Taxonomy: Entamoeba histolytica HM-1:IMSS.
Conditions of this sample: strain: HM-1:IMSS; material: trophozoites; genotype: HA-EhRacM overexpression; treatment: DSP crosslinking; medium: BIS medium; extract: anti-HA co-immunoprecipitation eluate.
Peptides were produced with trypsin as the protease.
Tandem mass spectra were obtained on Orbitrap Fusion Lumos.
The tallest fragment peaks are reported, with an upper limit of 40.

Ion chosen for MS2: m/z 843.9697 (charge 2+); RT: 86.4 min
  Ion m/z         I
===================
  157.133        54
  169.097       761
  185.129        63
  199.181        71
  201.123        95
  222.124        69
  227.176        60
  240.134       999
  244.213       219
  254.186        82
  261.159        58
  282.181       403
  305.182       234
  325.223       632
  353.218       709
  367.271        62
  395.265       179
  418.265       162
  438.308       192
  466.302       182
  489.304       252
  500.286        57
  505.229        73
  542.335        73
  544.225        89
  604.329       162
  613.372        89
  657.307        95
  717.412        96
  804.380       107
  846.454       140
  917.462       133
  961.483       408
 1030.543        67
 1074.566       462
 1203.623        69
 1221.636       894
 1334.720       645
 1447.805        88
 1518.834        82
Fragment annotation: {"y3 +GTK": 305.182, "y4 +I": 418.265, "y5 +A": 489.304, "y6 +D": 604.329, "y7 +I": 717.412, "y8 +E": 846.454, "y9 +D": 961.483, "y10 +I": 1074.566, "y11 +F": 1221.636, "y12 +I": 1334.720, "y13 +I": 1447.805, "y14 +A": 1518.834, "b2 +AP": 169.097, "b3 +A": 240.134, "b4 +I": 353.218, "b5 +I": 466.302, "b6 +F": 613.372, "y11-H2O": 1203.623, "b3-H2O": 222.124, "a4": 325.223, "a5": 438.308, "AI-CO internal": 157.133, "AI internal": 185.129, "II-CO internal": 199.181, "II internal": 227.176, "IF internal": 261.159, "PAI internal": 282.181, "PAII internal": 395.265, "FIDE internal": 505.229, "PAIIF internal": 542.335}
Sequence: APAIIFIDEIDAIGTK 99%
Mods: none
Chemical formula: C78H127N17O24
Calculated mass: 1685.9240 Da
Precursor error: +0.5 ppm
Backbone bonds with an ion: 12 of 15
From protein: 26S protease regulatory subunit, putative (EHI_053020, C4M3C0)
Taxon: Entamoeba histolytica
Order not fixed by the main ion series: A1-P2, G14-K16